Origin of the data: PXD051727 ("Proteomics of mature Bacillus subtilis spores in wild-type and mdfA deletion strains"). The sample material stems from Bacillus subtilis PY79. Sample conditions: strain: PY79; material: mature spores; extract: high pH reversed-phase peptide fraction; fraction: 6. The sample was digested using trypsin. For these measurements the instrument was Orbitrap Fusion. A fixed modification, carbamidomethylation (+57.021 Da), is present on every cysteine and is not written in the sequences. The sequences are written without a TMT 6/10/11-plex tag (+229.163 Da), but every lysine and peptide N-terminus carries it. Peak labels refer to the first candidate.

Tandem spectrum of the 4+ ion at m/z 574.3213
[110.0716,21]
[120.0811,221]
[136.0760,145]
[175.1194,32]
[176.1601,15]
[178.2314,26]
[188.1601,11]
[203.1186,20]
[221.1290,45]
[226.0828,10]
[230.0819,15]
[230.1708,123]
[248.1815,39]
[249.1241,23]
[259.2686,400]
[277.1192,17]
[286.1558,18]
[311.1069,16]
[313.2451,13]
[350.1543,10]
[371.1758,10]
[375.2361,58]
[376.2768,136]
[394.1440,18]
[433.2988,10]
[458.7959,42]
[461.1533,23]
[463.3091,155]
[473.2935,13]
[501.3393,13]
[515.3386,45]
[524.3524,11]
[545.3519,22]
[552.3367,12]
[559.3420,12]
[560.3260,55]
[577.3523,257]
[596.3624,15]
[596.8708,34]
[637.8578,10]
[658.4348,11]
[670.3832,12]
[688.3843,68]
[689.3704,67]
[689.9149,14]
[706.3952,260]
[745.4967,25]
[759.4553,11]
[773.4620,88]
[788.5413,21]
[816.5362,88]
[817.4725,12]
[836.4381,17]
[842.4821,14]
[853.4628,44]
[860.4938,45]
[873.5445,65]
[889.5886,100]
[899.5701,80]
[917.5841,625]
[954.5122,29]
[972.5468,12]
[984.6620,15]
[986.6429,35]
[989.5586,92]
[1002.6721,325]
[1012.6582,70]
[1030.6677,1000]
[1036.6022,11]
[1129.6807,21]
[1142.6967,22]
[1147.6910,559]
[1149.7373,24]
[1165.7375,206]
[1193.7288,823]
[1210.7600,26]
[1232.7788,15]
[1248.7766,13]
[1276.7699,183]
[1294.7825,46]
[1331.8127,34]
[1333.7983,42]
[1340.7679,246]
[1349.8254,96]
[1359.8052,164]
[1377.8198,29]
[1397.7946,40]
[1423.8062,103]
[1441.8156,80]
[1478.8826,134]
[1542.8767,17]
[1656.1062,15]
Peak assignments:
376.28  y1
463.31  y2
577.35  y3
706.40  y4
853.46  y5
954.51  y6
745.50  b3
816.54  b4
917.58  b5
1030.67  b6
1193.73  b7
1340.77  b8
1441.82  b9
559.34  y3-18
560.33  y3-17
688.38  y4-18
689.37  y4-17
836.44  y5-17
899.57  b5-18
1012.66  b6-18
1276.77  b8-64
1377.82  b9-64
1423.81  b9-18
788.54  a4
889.59  a5
1002.67  a6
1165.74  a7
221.13  internal TF-28
249.12  internal TF
277.12  internal FE
311.11  internal YM(ox)
120.08  immonium F
136.08  immonium Y
230.17  whole tag
Possible sequences:
* GKTATIYM(ox)TFENSK (99%)
Modifications: oxidation on M8 | Formula: C94[13C]12H171N20[15N]3O30S | Calculated monoisotopic mass: 2293.2597 Da | Mass error: -1.5 ppm | Matched intensity: 68% | Cleavages seen: 11 of 13 | Precursor neutral mass: 2293.256 Da | Residues whose order the peaks leave open: G1-T3